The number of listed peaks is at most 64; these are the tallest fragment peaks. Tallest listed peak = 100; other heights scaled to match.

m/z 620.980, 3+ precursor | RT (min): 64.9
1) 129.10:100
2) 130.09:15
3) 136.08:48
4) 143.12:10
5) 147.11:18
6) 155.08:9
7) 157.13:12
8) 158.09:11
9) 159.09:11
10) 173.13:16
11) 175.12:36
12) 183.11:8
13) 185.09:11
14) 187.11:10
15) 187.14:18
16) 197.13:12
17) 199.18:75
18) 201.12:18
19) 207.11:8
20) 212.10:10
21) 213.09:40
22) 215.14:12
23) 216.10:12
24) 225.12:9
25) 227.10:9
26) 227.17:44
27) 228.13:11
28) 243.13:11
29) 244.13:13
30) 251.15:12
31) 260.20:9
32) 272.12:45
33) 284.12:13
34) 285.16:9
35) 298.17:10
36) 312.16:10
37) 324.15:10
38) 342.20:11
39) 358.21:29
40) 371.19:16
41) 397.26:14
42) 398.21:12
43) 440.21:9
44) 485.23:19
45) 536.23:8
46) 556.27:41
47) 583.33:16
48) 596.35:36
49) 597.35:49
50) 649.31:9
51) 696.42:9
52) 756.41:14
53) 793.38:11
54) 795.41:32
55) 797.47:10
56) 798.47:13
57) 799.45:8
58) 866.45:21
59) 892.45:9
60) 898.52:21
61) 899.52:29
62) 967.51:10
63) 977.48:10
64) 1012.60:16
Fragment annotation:
147.11  y1 +K
260.20  y2 +L
397.26  y3 +H
583.33  y4 +W
795.41  y6 +PD
398.21  y6²⁺
866.45  y7 +A
272.12  b2 +(cam)-VD
371.19  b3 +V
485.23  b4 +N
556.27  b5 +A
130.09  y1-NH3
129.10  a1
244.13  a2
284.12  APD internal
312.16  PDV internal
440.21  PDVQ internal
536.23  PDWH internal
649.31  PDWHL internal
159.09  imm(W)
Candidate sequences:
#1 (cam)-VDVNAPDVQAPDWHLK [75%]
#2 anything else [25%]
Measured neutral mass: 1859.918 Da

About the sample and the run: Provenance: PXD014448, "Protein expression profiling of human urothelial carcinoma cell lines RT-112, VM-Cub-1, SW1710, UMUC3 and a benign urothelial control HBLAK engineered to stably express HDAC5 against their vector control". The sample is from Homo sapiens. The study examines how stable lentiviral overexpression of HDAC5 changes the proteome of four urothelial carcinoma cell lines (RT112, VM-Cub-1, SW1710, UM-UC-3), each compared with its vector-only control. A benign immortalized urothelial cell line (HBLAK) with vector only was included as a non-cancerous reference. Experimental condition: strain: SW1710; material: cultured cells; genotype: empty vector control; health: urothelial carcinoma; medium: DMEM GlutaMAX with 10% fetal calf serum. Peptides were produced with trypsin as the protease. Instrument: Q Exactive, HCD.